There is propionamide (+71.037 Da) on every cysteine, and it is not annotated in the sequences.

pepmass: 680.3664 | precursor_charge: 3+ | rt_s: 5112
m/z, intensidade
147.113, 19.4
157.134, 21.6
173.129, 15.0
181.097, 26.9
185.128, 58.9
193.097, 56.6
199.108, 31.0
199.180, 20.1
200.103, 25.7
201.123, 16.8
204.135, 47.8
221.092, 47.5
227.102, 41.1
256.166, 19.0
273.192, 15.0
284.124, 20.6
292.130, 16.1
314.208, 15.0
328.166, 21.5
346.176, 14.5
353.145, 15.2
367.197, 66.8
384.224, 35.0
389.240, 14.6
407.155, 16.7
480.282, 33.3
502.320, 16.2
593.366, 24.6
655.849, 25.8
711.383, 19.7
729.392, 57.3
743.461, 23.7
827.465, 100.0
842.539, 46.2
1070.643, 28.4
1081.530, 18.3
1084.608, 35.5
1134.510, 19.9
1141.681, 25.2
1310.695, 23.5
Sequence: LAAQPTFPEGSLFSLLYGK [99%]
Theoretical neutral mass: 2038.0775 Da
Intensity explained: 78%
Backbone bonds with an ion: 11 of 18
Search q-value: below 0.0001
Protein's organism: Bos taurus
Order taken from the database: L1-A2, P5-F7, P8-E9, G10-L12, F13-S14
What each peak is: 147.11: y1 | 157.13: a2 | 173.13: SL-CO internal | 181.10: PT-H2O internal | 185.13: b2 | 193.10: YG-CO internal | 199.11: PT internal | 200.10: AQ internal | 201.12: SL internal | 204.14: y2 | 221.09: YG internal | 227.10: PE internal | 256.17: b3 | 284.12: PEG internal | 314.21: SLL internal | 328.17: PTF-H2O internal | 346.18: PTF internal | 367.20: y3 | 384.22: b4 | 480.28: y4 | 593.37: y5 | 655.85: y12²⁺ | 711.38: b7-H2O | 729.39: b7 | 827.47: y7 | 1081.53: b11-H2O | 1084.61: y10 | 1310.70: y12

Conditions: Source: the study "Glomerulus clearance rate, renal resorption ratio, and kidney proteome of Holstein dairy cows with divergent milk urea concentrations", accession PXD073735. Species: Bos taurus. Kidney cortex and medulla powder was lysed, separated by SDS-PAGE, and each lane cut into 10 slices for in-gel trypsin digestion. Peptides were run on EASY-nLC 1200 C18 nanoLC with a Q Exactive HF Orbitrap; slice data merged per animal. Sample conditions: strain: German Holstein; material: kidney cortex and medulla; medium: total mixed ration, 15% crude protein. enzyme=trypsin. For these measurements the instrument was Q Exactive HF.